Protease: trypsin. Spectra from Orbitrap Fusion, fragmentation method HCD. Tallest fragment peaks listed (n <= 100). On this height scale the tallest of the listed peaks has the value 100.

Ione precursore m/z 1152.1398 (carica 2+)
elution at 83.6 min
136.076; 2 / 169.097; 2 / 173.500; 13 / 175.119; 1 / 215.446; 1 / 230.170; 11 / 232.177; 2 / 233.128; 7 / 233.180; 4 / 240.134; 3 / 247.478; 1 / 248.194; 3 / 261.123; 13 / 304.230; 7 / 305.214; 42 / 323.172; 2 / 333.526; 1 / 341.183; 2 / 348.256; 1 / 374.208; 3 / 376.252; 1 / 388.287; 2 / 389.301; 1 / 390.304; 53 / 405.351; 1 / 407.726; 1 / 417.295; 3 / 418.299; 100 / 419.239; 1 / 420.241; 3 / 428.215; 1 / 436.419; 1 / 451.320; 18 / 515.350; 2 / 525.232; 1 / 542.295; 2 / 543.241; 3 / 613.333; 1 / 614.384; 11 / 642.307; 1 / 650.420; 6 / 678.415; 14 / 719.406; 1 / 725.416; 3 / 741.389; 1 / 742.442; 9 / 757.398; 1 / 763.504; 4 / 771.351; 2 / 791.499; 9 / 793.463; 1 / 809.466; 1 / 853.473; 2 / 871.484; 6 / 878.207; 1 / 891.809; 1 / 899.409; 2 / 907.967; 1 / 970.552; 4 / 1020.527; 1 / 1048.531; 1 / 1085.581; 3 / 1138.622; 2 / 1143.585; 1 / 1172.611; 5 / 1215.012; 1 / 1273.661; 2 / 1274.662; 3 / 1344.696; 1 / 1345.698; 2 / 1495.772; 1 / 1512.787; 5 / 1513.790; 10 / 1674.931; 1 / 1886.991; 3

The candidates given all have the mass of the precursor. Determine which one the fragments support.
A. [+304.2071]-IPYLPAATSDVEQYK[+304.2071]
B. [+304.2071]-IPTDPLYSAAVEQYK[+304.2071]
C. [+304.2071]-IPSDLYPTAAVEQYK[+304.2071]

It's A: [+304.2071]-IPYLPAATSDVEQYK[+304.2071]. Matched ions (b and y): 14 for A, 7 for B and 7 for C.

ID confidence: high, 99%
Explained peaks: [(418.299, "b1"), (390.304, "a1"), (305.214, "whole tag"), (451.320, "y1"), (678.415, "b3"), (261.123, "int. PY"), (614.384, "y2"), (791.499, "b4"), (742.442, "y3"), (233.128, "int. PY-CO"), (650.420, "a3"), (871.484, "y4"), (1172.611, "y7"), (1512.787, "y11"), (970.552, "y5"), (763.504, "a4"), (374.208, "int. PYL"), (725.416, "y3-NH3"), (543.241, "int. PAATSD"), (240.134, "int. PAA"), (1085.581, "y6"), (169.097, "int. PA"), (853.473, "y4-H2O"), (1273.661, "y8"), (542.295, "int. PYLPA"), (136.076, "imm Y"), (515.350, "b2"), (1345.698, "y9 isotope"), (341.183, "int. PAAT"), (613.333, "int. PYLPAA"), (1495.772, "y11-NH3"), (428.215, "int. PAATS"), (1344.696, "y9")]